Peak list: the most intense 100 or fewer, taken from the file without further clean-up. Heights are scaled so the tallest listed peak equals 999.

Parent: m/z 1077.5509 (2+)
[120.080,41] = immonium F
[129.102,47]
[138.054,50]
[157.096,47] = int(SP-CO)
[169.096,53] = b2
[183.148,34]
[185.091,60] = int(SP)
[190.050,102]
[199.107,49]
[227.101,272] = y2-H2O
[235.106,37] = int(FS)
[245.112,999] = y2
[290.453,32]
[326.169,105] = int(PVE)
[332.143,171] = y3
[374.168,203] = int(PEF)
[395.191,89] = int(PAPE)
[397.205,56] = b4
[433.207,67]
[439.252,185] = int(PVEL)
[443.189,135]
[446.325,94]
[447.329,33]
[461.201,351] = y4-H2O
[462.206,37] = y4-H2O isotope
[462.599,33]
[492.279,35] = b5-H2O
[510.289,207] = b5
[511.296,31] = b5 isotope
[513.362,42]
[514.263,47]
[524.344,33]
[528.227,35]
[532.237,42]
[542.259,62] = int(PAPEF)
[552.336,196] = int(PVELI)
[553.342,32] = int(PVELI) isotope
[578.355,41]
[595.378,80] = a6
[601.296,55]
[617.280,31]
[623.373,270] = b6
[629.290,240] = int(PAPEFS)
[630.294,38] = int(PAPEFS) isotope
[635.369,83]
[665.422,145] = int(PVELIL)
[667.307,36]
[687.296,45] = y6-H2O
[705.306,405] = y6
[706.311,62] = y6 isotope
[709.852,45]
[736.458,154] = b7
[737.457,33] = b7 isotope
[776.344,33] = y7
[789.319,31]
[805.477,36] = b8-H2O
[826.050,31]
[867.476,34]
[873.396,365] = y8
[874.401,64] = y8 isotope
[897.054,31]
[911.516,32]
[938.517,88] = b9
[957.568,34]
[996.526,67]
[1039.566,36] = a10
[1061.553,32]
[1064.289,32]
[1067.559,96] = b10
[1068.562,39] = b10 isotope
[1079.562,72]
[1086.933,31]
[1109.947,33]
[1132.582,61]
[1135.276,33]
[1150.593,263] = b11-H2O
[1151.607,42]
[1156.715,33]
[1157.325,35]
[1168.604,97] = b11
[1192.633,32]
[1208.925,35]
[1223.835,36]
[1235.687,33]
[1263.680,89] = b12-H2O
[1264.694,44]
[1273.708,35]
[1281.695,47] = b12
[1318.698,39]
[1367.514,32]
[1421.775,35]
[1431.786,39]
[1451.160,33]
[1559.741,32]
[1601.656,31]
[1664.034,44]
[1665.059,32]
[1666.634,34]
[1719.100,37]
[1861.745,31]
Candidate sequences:
1. APVELILSDETLPAPEFSPE, 99%
Monoisotopic mass: 2153.0780 Da | Precursor mass error: +4.3 ppm | Explained intensity: 71% | Protein match: Alpha-1B-glycoprotein (A1BG, P04217) | Protein positions: 295-314 | Taxon: Homo sapiens | Residues the ladder does not order: A1-P2, V3-E4, S8-D9, P15-F17, P19-E20

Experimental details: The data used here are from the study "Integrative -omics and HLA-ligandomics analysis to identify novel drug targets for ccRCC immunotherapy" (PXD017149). The biological material was derived from Homo sapiens. Conditions of this sample: material: tumor tissue; clinical group: clear cell renal cell carcinoma; extract: HLA class II peptides (Tü39 and L243 immunoprecipitation). Prep note: protease digestion skipped. The instrument was LTQ Orbitrap, and the fragmentation method was HCD.